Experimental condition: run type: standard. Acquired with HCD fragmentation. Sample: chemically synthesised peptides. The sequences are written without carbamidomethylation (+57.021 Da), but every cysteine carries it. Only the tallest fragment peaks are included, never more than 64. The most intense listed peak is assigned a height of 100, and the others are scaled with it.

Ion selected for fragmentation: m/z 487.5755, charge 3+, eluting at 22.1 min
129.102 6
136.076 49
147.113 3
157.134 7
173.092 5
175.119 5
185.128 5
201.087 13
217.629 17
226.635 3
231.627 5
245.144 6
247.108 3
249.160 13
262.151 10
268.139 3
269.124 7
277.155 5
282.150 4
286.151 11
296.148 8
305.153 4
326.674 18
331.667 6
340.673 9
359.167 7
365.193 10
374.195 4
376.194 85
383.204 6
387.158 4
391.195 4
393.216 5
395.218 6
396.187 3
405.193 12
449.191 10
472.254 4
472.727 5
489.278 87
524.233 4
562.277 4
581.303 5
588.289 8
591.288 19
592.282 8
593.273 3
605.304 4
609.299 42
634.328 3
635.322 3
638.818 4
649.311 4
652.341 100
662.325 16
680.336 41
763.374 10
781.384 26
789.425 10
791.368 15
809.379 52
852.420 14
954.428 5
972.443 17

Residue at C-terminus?
R, arginine.

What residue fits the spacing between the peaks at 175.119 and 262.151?
Observed 87.032, residue mass 87.032, matched to serine (S).

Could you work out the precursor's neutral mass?
Taking the proton mass 1.00728 off the m/z and then multiplying by 3 gives 1459.705 Da.

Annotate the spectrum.
175.119 y1, 262.151 y2, 376.194 y3, 489.278 y4, 245.144 y4 2+, 652.341 y5, 326.674 y5 2+, 781.384 y6, 391.195 y6 2+, 852.420 y7, 588.289 y10 2+, 286.151 b2, 383.204 b3, 609.299 b5, 305.153 b5 2+, 680.336 b6, 340.673 b6 2+, 809.379 b7, 405.193 b7 2+, 972.443 b8, 359.167 y3-NH3, 472.254 y4-NH3, 634.328 y5-H2O, 763.374 y6-H2O, 268.139 b2-H2O, 269.124 b2-NH3, 365.193 b3-H2O, 231.627 b4-H2O 2+, 591.288 b5-H2O, 296.148 b5-H2O 2+, 662.325 b6-H2O, 331.667 b6-H2O 2+, 791.368 b7-H2O, 396.187 b7-H2O 2+, 954.428 b8-H2O, 581.303 a5, 173.092 internal-EA-CO, 201.087 internal-EA, 249.160 internal-YI-CO, 277.155 internal-YI, 524.233 internal-PPEAE, 136.076 imm(Y)

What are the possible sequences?
1. ERPPEAEYINSR, 99%

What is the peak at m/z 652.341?
The ion observed at m/z 652.341 is y5. It represents the last 5 residues (YINSR), charge 1+.

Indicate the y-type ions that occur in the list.
y1, y2, y3, y4, y5, y6, y7 and y10.

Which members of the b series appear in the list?
b2, b3, b5, b6, b7 and b8.

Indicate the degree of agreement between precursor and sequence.
theoretical_mz=487.5758; error=-0.6 ppm.